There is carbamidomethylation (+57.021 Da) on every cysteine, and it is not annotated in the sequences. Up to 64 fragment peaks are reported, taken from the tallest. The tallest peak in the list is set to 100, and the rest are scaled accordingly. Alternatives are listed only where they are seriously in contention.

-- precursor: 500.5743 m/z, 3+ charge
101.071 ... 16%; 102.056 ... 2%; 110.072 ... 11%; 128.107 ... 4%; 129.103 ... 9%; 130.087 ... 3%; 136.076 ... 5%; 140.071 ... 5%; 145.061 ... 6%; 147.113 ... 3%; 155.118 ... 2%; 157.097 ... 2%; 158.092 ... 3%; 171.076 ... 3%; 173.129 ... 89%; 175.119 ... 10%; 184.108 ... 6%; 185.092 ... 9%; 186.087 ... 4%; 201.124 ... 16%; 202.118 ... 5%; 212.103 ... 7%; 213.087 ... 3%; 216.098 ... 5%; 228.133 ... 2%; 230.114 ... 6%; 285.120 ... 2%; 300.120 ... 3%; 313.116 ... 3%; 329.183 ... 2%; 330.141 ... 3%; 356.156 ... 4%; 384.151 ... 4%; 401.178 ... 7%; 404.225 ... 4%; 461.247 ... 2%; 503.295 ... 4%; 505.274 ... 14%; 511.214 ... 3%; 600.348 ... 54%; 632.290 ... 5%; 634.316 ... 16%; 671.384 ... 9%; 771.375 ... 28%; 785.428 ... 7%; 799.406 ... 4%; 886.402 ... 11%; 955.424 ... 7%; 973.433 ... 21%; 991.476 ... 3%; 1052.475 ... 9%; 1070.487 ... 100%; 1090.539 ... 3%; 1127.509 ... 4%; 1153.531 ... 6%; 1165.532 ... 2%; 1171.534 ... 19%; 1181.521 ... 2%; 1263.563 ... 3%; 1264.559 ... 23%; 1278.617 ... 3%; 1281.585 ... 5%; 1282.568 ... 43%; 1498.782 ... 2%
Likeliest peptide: TVQTPSDHETSAAR (0.99)
PTMs: none | Formula: C60H98N20O25 | Mass error: -0.1 ppm | Species: Trypanosoma brucei | Measured neutral mass: 1498.701 Da | Stretches of unproven order: T1-V2, S11-A13
Annotated peaks: imm Q 101.071, imm E 102.056, imm H 110.072, internal-PS-CO 157.097, y1-NH3 158.092, a2 173.129, y1 175.119, internal-PS 185.092, b2 201.124, internal-QT-CO 202.118, internal-QT-H2O 212.103, internal-VQ 228.133, internal-QT 230.114, internal-PSD 300.120, b3 329.183, y4 404.225, y5 505.274, y6 634.316, y7 771.375, y8 886.402, y9-H2O 955.424, y9 973.433, y10-H2O 1052.475, y10 1070.487, y11-H2O 1153.531, y11 1171.534, y12-H2O 1281.585, y12-NH3 1282.568

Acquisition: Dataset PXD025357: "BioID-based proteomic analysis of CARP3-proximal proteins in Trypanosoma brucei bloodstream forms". Sample from Trypanosoma brucei. Conditions of this sample: material: cells; time: bloodstream form. The digesting enzyme was trypsin. Source instrument: Q Exactive. The peak lists were processed by MaxQuant, which moves fragments of known charge to their 1+ m/z.